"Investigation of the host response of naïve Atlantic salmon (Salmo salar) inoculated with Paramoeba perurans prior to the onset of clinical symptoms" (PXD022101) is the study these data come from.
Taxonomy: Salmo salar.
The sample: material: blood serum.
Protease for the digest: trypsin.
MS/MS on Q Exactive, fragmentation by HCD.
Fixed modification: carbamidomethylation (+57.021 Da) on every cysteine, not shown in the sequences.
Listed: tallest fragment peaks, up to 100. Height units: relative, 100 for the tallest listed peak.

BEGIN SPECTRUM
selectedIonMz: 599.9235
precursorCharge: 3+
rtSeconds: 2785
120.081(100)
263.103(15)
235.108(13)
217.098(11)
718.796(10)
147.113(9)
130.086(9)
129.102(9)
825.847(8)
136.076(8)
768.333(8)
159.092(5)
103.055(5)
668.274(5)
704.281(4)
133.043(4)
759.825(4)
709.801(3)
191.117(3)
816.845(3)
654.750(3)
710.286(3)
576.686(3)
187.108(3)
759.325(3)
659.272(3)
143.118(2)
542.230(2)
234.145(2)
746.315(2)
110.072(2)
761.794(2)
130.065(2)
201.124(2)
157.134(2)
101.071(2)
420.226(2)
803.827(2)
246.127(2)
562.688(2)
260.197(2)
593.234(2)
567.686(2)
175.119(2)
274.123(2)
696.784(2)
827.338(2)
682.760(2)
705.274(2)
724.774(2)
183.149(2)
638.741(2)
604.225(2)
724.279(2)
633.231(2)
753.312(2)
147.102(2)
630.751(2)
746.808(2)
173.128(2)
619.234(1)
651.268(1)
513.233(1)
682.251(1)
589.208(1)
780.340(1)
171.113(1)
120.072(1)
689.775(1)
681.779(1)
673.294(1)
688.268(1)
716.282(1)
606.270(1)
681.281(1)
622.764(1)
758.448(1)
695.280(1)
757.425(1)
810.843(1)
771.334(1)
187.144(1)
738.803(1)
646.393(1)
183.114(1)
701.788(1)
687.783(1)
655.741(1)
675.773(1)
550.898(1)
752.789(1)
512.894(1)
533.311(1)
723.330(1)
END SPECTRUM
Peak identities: 147.113 is y1 +K, 260.197 is y2 +I, 420.226 is y3 +C, 533.311 is y4 +L, 646.393 is y5 +L, 668.274 is y11^2, 718.796 is y12^2 +T, 768.333 is y13^2 +V, 825.847 is y14^2 +D, 550.898 is y14^3, 263.103 is b2 +FD, 129.102 is y1-18, 130.086 is y1-17, 659.272 is y11-18^2, 709.801 is y12-18^2, 710.286 is y12-17^2, 759.325 is y13-18^2, 759.825 is y13-17^2, 816.845 is y14-18^2, 235.108 is a2, 173.128 is int(VT-28), 183.114 is int(VT-18), 201.124 is int(VT), 246.127 is int(LC-28), 274.123 is int(LC), 120.081 is imm(F), 133.043 is imm(C(cam))
Proposed peptide: FDVTGSCSMELLCIK + a potassium ion in place of a proton (+37.956 Da) (site open) (strong, 90%)